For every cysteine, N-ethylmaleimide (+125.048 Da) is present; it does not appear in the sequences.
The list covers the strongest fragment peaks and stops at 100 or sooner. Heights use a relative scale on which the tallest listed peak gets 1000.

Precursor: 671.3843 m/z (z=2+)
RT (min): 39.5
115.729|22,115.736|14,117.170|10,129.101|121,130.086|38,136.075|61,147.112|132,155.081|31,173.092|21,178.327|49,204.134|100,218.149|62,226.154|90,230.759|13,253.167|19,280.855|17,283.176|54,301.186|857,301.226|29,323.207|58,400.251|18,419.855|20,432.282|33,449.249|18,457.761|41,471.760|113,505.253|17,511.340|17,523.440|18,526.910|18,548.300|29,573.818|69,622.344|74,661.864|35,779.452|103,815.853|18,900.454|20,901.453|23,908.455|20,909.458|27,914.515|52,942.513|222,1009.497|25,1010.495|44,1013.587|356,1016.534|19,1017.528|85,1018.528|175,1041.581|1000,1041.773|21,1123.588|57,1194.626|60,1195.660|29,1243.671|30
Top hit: IRIQGPNYVPGK
Assignment confidence: very high
Modifications: none
Monoisotopic mass: 1340.7565 Da
Precursor mass error: -1.8 ppm
Intensity explained: 70%
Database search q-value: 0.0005
Observed mass: 1340.754 Da
Order not shown by the fragments: I1-N7
Peak labels: 1041.581 = b9; 301.186 = y3; 1013.587 = a9; 942.513 = b8; 147.112 = y1; 129.101 = y1-H2O; 471.760 = b8++; 779.452 = b7; 204.134 = y2; 136.075 = Imm-Y; 283.176 = y3-H2O; 914.515 = a8; 130.086 = y1-NH3; 155.081 = GP internal; 1195.660 = b11; 253.167 = b2-NH3; 400.251 = y4

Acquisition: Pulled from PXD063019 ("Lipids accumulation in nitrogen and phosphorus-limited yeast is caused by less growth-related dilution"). The study's record names Yarrowia lipolytica and Rhodotorula toruloides. Recorded for this sample: strain: IFO0880; material: cells; method: label-free data-dependent acquisition, Orbitrap Fusion Lumos. Proteolysis: trypsin. Fragmentation method: HCD.